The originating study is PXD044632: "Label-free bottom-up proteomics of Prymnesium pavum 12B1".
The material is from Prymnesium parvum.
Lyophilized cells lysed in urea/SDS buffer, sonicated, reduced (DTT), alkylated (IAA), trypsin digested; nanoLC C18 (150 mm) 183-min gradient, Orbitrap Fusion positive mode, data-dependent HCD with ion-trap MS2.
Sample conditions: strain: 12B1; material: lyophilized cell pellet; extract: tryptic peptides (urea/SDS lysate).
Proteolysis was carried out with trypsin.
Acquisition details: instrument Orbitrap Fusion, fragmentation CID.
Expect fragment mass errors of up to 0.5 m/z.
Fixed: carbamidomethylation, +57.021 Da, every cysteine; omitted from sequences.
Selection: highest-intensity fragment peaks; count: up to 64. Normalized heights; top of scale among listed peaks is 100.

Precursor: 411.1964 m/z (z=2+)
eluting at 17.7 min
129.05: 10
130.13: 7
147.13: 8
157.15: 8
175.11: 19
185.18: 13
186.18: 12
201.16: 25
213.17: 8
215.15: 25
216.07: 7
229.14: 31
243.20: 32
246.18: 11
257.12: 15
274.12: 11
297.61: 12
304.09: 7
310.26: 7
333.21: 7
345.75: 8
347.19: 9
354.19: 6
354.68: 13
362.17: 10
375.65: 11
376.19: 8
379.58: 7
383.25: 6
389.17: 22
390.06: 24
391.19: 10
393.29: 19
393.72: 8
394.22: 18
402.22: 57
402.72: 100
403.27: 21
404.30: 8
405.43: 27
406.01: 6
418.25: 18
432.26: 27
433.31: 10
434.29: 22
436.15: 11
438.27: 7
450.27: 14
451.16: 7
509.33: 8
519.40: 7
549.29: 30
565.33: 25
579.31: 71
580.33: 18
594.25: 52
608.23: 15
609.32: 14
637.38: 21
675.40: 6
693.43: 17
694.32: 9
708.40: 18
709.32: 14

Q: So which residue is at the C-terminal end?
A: It is arginine (R).

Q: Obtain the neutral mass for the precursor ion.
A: It comes to 820.378 Da, via (m/z − 1.00728) × 2.

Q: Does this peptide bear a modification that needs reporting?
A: None to report.

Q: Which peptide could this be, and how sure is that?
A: AGGAFGGER
How sure: 85%
Other contenders: something else, 15%

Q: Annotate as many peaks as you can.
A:
| m/z | ion |
|---|---|
| 402.22 | precursor-H2O²⁺ |
| 565.33 | y5 |
| 175.11 | y1 |
| 418.25 | y4 |
| 693.43 | y7 |
| 257.12 | b4 |
| 129.05 | b2 |
| 347.19 | y7²⁺ |
| 694.32 | y7 iso1 |
| 157.15 | y1-H2O |
| 304.09 | y2 |
| 675.40 | y7-H2O |

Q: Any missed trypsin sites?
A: None present.

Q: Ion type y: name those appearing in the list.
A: y1, y2, y4, y5 and y7.

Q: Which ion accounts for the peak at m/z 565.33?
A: m/z 565.33: y5, the last 5 residues (FGGER), charge 1+.

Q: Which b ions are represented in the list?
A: b2 and b4.